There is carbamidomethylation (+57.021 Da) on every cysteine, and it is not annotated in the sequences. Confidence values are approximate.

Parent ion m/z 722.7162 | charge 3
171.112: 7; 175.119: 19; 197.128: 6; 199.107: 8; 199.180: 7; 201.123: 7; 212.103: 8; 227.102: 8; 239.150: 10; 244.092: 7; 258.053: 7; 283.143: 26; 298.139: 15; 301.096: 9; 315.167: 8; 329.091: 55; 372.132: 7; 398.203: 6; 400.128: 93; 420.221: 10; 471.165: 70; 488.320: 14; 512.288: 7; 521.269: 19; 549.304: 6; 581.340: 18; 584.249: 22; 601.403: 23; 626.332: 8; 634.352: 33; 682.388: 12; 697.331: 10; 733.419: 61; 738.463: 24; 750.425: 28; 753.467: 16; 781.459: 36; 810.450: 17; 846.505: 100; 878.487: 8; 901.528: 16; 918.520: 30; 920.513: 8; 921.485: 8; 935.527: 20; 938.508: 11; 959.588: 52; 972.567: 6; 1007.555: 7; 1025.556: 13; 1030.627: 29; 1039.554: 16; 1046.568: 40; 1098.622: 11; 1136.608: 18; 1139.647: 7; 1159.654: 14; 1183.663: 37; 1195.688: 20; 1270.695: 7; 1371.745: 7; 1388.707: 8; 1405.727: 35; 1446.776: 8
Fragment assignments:
  175.119 y1
  750.425 y6
  878.487 y7
  1007.555 y8-18
  1025.556 y8
Proposed sequence: VGGELFGAPEALFQPHLIDR
Estimated confidence: tentative
Not ruled out: none
Observed mass: 2165.127 Da

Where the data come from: The specimen is from Schistosoma mansoni. Sample conditions: material: male head; time: adult, 45 days after mouse infection; sex: male. Proteins were subjected to digestion with trypsin.